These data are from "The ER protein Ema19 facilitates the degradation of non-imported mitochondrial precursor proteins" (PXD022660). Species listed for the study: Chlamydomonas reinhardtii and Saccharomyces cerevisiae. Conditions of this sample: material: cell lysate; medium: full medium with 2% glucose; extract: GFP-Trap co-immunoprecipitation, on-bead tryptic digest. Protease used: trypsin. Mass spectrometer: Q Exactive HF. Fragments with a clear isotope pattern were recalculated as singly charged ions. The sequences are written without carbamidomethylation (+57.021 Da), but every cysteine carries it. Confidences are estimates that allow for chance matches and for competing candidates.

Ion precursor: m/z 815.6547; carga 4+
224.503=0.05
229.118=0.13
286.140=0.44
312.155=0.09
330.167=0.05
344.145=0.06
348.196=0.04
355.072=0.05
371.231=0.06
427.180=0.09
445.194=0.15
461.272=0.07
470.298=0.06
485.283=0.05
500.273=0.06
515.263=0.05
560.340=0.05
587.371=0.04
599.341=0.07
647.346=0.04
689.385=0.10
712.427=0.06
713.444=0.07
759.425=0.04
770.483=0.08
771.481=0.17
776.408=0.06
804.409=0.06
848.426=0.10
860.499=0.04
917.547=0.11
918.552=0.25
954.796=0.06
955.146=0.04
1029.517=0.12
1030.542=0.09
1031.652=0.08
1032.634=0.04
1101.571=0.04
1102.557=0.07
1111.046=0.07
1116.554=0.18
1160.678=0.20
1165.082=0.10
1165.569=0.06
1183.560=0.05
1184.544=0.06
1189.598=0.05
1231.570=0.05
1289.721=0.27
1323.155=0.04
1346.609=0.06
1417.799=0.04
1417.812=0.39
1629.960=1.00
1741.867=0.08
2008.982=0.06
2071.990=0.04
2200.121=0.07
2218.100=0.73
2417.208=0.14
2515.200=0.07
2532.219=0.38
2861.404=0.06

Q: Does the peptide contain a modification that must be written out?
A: No modification to report.

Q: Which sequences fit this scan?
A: AVDIDTIDAQPLHEGPKIDDSPQDEVNSIK
Estimated probability: 99%
Not ruled out: nothing close

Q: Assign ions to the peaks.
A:
461.272,y4
560.340,y5
689.385,y6
804.409,y7
1029.517,y9
515.263,y9^2+
1116.554,y10
1231.570,y11
1346.609,y12
1741.867,y16
2218.100,y20
2417.208,y22
2532.219,y23
1323.155,y24^2+
2861.404,y26
286.140,b3
1165.082,y21-17^2+
2515.200,y23-17
312.155,int(IDT-18)
330.167,int(IDT)
344.145,int(DID)
445.194,int(DIDT)

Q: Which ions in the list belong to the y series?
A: y4, y5, y6, y7, y9, y10, y11, y12, y16, y20, y22, y23, y24 and y26.

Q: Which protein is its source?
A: Vacuolar basic amino acid transporter 4 (VBA4, Q04602, Saccharomyces cerevisiae), residues 79 to 108.

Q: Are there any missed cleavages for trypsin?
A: 1, after K17.

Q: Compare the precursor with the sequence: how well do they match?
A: m/z calculated: 815.6546. Resulting error: +0.2 ppm.